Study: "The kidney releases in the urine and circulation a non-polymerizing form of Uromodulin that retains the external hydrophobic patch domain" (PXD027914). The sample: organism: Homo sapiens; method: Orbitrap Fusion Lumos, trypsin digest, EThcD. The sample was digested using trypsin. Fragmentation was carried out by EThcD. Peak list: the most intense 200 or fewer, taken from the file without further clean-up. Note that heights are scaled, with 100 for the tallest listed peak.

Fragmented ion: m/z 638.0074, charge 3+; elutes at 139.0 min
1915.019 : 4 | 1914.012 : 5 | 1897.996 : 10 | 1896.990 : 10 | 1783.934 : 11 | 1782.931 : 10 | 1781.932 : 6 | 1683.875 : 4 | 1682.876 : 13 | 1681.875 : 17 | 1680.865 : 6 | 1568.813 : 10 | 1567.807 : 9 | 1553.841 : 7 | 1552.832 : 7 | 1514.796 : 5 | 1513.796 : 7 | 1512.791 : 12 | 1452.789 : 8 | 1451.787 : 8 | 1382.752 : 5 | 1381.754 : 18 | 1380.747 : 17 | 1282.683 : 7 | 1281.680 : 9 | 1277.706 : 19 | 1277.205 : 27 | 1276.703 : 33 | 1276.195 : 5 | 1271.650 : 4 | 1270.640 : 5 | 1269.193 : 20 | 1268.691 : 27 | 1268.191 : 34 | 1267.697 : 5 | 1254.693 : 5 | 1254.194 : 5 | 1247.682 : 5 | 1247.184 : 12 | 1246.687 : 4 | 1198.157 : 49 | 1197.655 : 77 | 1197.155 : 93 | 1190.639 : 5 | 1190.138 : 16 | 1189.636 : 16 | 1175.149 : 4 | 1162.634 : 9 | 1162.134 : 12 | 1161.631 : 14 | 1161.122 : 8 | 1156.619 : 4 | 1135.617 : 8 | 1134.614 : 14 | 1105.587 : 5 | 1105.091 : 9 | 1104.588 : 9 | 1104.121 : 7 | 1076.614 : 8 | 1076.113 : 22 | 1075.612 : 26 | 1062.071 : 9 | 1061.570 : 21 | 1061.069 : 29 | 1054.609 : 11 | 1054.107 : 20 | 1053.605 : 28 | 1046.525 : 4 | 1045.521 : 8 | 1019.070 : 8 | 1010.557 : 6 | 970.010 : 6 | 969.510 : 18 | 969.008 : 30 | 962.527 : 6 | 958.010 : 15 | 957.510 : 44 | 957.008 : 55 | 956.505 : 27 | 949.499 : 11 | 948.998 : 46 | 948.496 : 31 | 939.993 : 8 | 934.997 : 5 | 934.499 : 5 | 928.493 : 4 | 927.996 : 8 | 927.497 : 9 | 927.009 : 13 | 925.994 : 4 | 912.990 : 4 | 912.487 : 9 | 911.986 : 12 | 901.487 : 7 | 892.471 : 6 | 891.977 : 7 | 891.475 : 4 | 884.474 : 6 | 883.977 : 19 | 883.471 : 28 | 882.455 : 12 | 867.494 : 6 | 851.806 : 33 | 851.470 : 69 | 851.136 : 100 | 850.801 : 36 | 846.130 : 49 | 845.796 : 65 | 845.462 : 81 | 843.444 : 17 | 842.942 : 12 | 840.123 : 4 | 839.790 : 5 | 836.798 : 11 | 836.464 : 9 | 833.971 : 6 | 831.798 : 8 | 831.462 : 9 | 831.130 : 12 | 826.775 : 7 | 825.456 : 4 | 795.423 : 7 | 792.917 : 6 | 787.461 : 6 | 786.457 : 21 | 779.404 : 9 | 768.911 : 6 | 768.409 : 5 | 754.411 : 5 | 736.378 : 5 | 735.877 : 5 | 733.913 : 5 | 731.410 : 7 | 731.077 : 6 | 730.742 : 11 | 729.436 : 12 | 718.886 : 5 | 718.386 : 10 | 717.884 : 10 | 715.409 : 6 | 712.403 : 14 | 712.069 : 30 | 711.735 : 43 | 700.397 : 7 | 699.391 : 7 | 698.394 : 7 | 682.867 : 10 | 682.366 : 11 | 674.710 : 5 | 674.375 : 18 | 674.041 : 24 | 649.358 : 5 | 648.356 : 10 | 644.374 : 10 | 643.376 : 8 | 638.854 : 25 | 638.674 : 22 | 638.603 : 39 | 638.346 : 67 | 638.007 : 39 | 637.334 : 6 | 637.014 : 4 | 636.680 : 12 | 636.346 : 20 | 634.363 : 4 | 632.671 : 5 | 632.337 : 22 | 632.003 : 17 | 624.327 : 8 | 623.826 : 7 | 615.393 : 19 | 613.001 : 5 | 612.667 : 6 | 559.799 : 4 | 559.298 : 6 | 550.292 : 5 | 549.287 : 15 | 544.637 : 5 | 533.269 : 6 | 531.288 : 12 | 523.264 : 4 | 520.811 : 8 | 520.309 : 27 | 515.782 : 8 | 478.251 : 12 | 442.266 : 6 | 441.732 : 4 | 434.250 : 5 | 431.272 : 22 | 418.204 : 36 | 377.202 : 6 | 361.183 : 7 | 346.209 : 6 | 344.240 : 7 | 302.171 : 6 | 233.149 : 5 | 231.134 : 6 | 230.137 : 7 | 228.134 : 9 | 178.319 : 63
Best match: NLTLPSGALYSFVATETK (0.99)
Modifications: none
Monoisotopic mass: 1910.9989 Da
Precursor mass error: +0.7 ppm
Explained intensity: 24%
Bond coverage: 16 of 17
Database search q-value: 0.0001
Order not shown by the fragments: P5-S6
Assignments: [(228.134, "b2"), (231.134, "y2-NH3"), (233.149, "z2+H"), (346.209, "c3"), (361.183, "z3"), (377.202, "y3"), (441.732, "y8 2+"), (442.266, "b4"), (478.251, "y4"), (523.264, "y9 2+"), (533.269, "z5"), (549.287, "y5"), (550.292, "y5 13C"), (632.003, "precursor-H2O 3+"), (632.337, "z6"), (638.007, "precursor 3+"), (638.346, "precursor 3+ 13C"), (643.376, "c6"), (648.356, "y6"), (649.358, "y6 13C"), (699.391, "c7-H"), (700.397, "c7"), (735.877, "y14 2+"), (736.378, "y14 2+ 13C"), (754.411, "b8"), (779.404, "z7"), (795.423, "y7"), (842.942, "y16 2+"), (843.444, "y16 2+ 13C"), (867.494, "b9"), (882.455, "y8"), (891.475, "z17 2+"), (891.977, "z17 2+ 13C"), (892.471, "z17 2+ 13C2"), (956.505, "precursor 2+"), (957.008, "precursor 2+ 13C"), (957.510, "precursor 2+ 13C2"), (958.010, "precursor 2+ 13C3"), (1045.521, "y9"), (1046.525, "y9 13C"), (1134.614, "c11"), (1135.617, "c11 13C"), (1270.640, "z12"), (1271.650, "z12+H"), (1281.680, "c12"), (1282.683, "c12 13C"), (1380.747, "c13"), (1381.754, "c13 13C"), (1382.752, "c13 13C2"), (1451.787, "c14"), (1452.789, "c14 13C"), (1552.832, "c15"), (1553.841, "c15 13C"), (1567.807, "z15"), (1568.813, "z15+H"), (1680.865, "c16-H"), (1681.875, "c16"), (1682.876, "c16 13C"), (1683.875, "c16 13C2"), (1781.932, "z17"), (1782.931, "c17"), (1783.934, "c17 13C")]
Further peaks fit a co-eluting peptide: RGLSLANGRPDLQASLWALIGDAR, charge 4, m/z 638.35; its peaks: y4 418.204, y5 531.288, y6 644.374, y7 715.409, y8 901.487